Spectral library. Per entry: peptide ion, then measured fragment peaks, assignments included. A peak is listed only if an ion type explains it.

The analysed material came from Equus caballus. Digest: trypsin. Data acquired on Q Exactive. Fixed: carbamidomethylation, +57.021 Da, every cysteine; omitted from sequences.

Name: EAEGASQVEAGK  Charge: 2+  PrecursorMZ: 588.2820
101.071 -> I=23 "imm Q"
102.055 -> I=96 "a1"
129.102 -> I=14 "y1-H2O"
141.066 -> I=26 "int. AS-H2O"
159.076 -> I=31 "int. AS"
173.092 -> I=100 "a2"
183.077 -> I=62 "b2-H2O"
187.071 -> I=67 "int. EG"
201.087 -> I=31 "b2"
204.134 -> I=54 "y2"
216.098 -> I=30 "int. SQ"
258.109 -> I=15 "int. AEG"
275.171 -> I=61 "y3"
369.140 -> I=47 "b4-H2O"
386.203 -> I=33 "y4-H2O"
404.214 -> I=50 "y4"
503.282 -> I=35 "y5"
718.371 -> I=32 "y7"
846.427 -> I=29 "y9"
975.471 -> I=24 "y10"
ID confidence: confident, 99%

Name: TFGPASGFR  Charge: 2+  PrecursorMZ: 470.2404
112.087 -> I=3 "imm R-NH3"
120.081 -> I=51 "imm F"
127.087 -> I=24 "int. GP-CO"
141.102 -> I=6 "int. PA-CO"
155.082 -> I=17 "int. GP"
158.093 -> I=5 "y1-NH3"
169.097 -> I=5 "int. PA"
175.119 -> I=16 "y1"
177.103 -> I=13 "int. FG-CO"
205.098 -> I=3 "int. FG"
221.129 -> I=100 "a2"
226.119 -> I=6 "int. GPA"
249.124 -> I=9 "b2"
305.162 -> I=3 "y2-NH3"
379.210 -> I=6 "y3"
449.215 -> I=3 "y4-NH3"
466.242 -> I=15 "y4"
537.279 -> I=18 "y5"
634.332 -> I=24 "y6"
673.343 -> I=3 "y7-H2O"
674.327 -> I=7 "y7-NH3"
691.353 -> I=53 "y7"
ID confidence: confident, 99%